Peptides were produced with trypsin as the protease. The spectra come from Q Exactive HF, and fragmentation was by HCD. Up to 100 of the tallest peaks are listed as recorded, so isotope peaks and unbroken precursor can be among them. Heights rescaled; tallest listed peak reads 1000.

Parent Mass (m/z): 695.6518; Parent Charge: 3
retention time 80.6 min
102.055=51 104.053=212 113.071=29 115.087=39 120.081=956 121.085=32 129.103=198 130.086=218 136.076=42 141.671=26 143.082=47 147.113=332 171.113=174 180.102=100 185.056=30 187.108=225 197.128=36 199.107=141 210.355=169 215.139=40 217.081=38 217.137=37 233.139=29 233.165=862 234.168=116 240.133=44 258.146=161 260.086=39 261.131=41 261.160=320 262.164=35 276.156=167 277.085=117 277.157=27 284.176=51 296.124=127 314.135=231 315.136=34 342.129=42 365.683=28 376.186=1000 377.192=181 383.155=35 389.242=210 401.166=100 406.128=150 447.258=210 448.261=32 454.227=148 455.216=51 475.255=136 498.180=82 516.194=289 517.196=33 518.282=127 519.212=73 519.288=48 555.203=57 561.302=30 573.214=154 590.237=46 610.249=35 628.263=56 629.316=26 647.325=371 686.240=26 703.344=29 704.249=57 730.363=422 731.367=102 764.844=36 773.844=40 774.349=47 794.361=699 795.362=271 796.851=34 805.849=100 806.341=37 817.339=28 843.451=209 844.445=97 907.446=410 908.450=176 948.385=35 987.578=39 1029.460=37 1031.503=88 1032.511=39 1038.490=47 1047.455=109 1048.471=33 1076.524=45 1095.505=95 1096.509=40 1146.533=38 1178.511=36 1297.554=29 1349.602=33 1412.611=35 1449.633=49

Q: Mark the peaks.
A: 102.055 = immonium E | 104.053 = immonium M | 120.081 = immonium F | 121.085 = immonium F M+1 | 129.103 = y1-H2O | 130.086 = y1-NH3 | 147.113 = y1 | 171.113 = int. PT-CO | 197.128 = int. VP | 199.107 = int. PT | 217.081 = int. TD | 233.165 = a2 | 234.168 = a2 M+1 | 258.146 = y2-H2O | 260.086 = int. SDG | 261.160 = b2 | 262.164 = b2 M+1 | 276.156 = y2 | 277.085 = int. M(ox)E | 277.157 = y2 M+1 | 296.124 = int. PTD-H2O | 314.135 = int. PTD | 315.136 = int. PTD M+1 | 376.186 = b3 | 377.192 = b3 M+1 | 389.242 = y3 | 401.166 = int. PTDS | 406.128 = int. M(ox)EE | 447.258 = a4 | 448.261 = a4 M+1 | 454.227 = y7²⁺ | 475.255 = b4 | 516.194 = int. PTDSD | 517.196 = int. PTDSD M+1 | 518.282 = y4 | 519.212 = int. IM(ox)EE | 519.288 = y4 M+1 | 573.214 = int. PTDSDG | 629.316 = y5-H2O | 647.325 = y5 | 730.363 = y6-CH4SO | 731.367 = y6-CH4SO M+1 | 794.361 = y6 | 795.362 = y6 M+1 | 796.851 = y14-H2O²⁺ | 805.849 = y14²⁺ | 843.451 = y7-CH4SO | 907.446 = y7 | 908.450 = y7 M+1 | 1029.460 = b10-H2O | 1031.503 = y9-CH4SO | 1032.511 = y9-CH4SO M+1 | 1038.490 = y8 | 1047.455 = b10 | 1095.505 = y9 | 1096.509 = y9 M+1 | 1146.533 = y10-CH4SO | 1178.511 = b11 | 1297.554 = y11 | 1449.633 = y13-CH4SO

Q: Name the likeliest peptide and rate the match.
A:
1) FIDVPTDSDGMIM(ox)EELEK | near certain